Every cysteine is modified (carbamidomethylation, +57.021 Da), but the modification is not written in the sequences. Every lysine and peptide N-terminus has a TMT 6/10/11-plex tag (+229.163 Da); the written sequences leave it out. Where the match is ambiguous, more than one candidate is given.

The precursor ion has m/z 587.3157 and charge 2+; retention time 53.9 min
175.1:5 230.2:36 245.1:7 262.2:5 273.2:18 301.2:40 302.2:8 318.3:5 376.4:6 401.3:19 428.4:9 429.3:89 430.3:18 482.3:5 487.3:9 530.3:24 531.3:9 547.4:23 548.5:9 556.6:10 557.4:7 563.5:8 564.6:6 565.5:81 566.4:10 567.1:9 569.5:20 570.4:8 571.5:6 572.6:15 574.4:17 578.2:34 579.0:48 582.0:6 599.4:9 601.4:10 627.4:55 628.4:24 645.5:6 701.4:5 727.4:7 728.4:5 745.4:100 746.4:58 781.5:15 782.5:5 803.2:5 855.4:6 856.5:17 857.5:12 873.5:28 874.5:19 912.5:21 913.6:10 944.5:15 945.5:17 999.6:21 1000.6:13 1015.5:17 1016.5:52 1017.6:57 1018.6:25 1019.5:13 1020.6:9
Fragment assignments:
y(1)	175.1
y(2)	262.2
y(5)	547.4
y(7)	745.4
y(8)	873.5
b(1)	301.2
b(2)	429.3
b(4)	627.4
b(6)	781.5
b(7)	912.5
b(8)	999.6
y(2)-NH3	245.1
y(3)-NH3	376.4
y(5)-NH3	530.3
y(7)-H2O	727.4
y(8)-H2O	855.4
y(8)-NH3	856.5
a(1)	273.2
a(2)	401.3
a(4)	599.4
prec-H2O++	578.2
b(2) isotope	430.3
y(5)-NH3 isotope	531.3
y(5) isotope	548.5
b(4) isotope	628.4
y(7) isotope	746.4
b(6) isotope	782.5
y(8)-NH3 isotope	857.5
y(8) isotope	874.5
b(7) isotope	913.6
b(8) isotope	1000.6
Candidate peptides:
1) AQPTPGMSR, 0.99
Modified residues: only the fixed ones
Elemental formula: C46[13C]4H85N14[15N]O15S
Precursor error: -0.5 ppm
Intensity explained: 56%
Backbone bonds with an ion: 6 of 8
From protein: Protein AHNAK2 (AHNAK2, Q8IVF2)
Precursor neutral mass: 1172.617 Da

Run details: Organism of origin: Homo sapiens. Digestion was done with trypsin. MS instrument: Orbitrap Fusion | fragmentation: CID. Low-resolution MS/MS; allow 0.5 m/z on fragment masses.